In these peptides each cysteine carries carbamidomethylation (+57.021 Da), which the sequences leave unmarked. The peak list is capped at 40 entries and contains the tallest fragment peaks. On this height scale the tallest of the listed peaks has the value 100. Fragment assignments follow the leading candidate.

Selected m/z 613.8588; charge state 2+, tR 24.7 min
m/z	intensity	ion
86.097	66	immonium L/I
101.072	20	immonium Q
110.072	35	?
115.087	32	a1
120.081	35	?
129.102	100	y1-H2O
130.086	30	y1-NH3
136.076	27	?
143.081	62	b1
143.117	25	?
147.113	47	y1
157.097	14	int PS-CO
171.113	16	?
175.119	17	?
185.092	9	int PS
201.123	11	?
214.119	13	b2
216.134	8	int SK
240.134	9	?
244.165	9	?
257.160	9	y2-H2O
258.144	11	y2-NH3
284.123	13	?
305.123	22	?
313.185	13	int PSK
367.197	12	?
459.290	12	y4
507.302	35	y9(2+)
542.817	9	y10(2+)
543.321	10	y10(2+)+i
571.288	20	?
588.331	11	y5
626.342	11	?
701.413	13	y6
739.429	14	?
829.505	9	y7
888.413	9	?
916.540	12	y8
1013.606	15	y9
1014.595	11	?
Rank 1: (carb)-VAPSKLEALQK
Chance of being right: 0.99
Competing matches: none found
Chemical formula: C54H95N15O17 | Calculated mass: 1225.7030 Da | Precursor error: +0.0 ppm | Cleavages seen: 8 of 10 | Source protein: Negative elongation factor B (NELFB, Q8WX92) | Species: Homo sapiens

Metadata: Taxon: Homo sapiens. The sample: material: lung tissue; clinical group: lung squamous cell carcinoma tumor; method: label-free LC-MS/MS, Q Exactive, basic reversed-phase fractionation; fraction: bRPLC fraction 01. Proteolysis was carried out with trypsin. Acquired with HCD fragmentation.